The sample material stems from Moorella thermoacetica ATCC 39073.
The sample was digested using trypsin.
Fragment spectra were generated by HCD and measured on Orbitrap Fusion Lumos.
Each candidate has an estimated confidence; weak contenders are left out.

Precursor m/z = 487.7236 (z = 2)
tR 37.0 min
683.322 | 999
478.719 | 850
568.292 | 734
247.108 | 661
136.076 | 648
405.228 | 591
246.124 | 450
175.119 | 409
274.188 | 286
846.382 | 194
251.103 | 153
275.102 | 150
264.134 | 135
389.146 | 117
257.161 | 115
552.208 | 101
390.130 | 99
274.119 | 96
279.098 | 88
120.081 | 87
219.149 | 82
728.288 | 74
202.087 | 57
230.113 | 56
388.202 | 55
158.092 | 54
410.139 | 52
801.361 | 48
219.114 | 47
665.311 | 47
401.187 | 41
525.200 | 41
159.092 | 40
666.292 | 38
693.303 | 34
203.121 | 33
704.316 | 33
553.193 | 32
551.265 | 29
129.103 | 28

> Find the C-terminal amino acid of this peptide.
Arginine, written R.

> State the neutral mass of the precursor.
That works out to 973.433 Da: (m/z − 1.00728) × 2.

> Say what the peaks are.
- 136.076: imm(Y)
- 158.092: y1-NH3
- 175.119: y1
- 251.103: YD-CO internal
- 257.161: y2-NH3
- 264.134: a2
- 274.119: b2-H2O
- 274.188: y2
- 275.102: b2-NH3
- 279.098: YD internal
- 388.202: y3-NH3
- 389.146: b3-H2O
- 390.130: b3-NH3
- 405.228: y3
- 410.139: DYM internal
- 478.719: prec-H2O^2+
- 551.265: y4-NH3
- 552.208: b4-H2O
- 553.193: b4-NH3
- 568.292: y4
- 665.311: y5-H2O
- 666.292: y5-NH3
- 683.322: y5
- 846.382: y6

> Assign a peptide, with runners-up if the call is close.
1. QYDYMVR: 99%

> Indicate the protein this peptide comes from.
Phosphoribosylformylglycinamidine synthase subunit PurL (purL, Q2RGU5), residues 418 to 424; it is shared, with other genes numbering 1.

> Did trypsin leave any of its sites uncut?
Zero missed sites.

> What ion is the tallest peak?
The identity of the m/z 683.322 peak is y5: the last 5 residues (DYMVR), charge 1+.